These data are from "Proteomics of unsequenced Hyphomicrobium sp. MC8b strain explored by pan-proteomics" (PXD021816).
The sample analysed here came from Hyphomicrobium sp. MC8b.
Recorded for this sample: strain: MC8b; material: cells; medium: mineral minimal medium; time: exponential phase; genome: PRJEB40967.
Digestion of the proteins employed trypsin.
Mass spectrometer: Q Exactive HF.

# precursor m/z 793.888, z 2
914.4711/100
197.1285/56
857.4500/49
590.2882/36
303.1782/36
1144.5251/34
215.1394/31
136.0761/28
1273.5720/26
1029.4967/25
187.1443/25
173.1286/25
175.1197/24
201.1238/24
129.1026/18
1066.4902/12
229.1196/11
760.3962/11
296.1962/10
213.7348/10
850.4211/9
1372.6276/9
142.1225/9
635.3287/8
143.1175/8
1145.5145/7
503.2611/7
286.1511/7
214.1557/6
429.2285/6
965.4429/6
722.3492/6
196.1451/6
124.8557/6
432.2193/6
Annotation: 914.4711 [y9] | 197.1285 [b2-18] | 857.4500 [y8] | 590.2882 [y5] | 303.1782 [y2] | 1144.5251 [y11] | 215.1394 [b2] | 1273.5720 [y12] | 1029.4967 [y10] | 187.1443 [a2] | 173.1286 [int. TV-28] | 175.1197 [y1] | 201.1238 [int. TV] | 229.1196 [int. VE] | 760.3962 [y7] | 296.1962 [b3-18] | 1372.6276 [y13] | 503.2611 [y4] | 286.1511 [y2-17] | 429.2285 [y8^2+] | 432.2193 [y3]
Likeliest peptide: LTVEDDGPGLSAEQR
Conf.: high
Modifications: none | Elemental formula: C65H107N19O27 | Theoretical neutral mass: 1585.7584 Da | Intensity explained: 80% | Source protein: histidine kinase (SAMN04488557_4205, A0A1I7NX17) | Neutral mass: 1585.761 Da | Specificity: one end was not made by the enzyme | Order taken from the database: L1-T2, G9-L10